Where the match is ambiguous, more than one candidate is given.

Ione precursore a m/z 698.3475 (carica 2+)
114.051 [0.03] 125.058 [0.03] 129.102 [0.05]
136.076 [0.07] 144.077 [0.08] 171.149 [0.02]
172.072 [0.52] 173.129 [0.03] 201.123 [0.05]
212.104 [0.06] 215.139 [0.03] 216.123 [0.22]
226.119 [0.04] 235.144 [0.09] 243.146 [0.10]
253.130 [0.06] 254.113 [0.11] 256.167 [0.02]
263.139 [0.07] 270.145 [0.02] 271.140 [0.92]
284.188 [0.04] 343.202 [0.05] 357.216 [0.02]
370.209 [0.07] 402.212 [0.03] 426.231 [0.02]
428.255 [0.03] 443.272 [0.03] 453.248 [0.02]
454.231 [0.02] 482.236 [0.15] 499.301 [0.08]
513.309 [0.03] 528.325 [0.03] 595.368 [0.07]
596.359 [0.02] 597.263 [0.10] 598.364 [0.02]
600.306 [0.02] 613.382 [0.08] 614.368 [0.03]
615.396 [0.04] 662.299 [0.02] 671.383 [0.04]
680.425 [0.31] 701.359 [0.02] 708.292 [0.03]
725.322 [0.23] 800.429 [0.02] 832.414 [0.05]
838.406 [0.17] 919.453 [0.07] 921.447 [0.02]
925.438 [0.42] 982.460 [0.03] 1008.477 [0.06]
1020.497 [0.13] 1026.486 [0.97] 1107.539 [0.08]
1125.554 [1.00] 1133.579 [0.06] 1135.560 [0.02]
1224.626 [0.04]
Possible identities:
  NGVVTSIQDRYGS | 99%
Modified residues: none
Precursor error: +1.0 ppm
Bonds covered: 8 of 12
Stretches of unproven order: N1-G2, R10-S13
Assignments: immonium Y (136.076); a2 (144.077); b2 (172.072); VT-CO internal (173.129); VT internal (201.123); a3 (243.146); b3-H2O (253.130); b3-NH3 (254.113); GVV internal (256.167); b3 (271.140); GVVT internal (357.216); b4 (370.209); b5-H2O (453.248); b5-NH3 (454.231); y4 (482.236); y5 (597.263); y6-NH3 (708.292); y6 (725.322); y7 (838.406); y8 (925.438); y9-H2O (1008.477); y9 (1026.486); y10-H2O (1107.539); y10 (1125.554); y11 (1224.626)

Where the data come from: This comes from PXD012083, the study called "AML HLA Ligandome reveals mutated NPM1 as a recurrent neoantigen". The sample derives from Homo sapiens. The sample: clinical group: acute myeloid leukemia; extract: HLA-bound peptides (immunoprecipitation). These peptides were analyzed without prior protease digestion. Peptides were fragmented with HCD.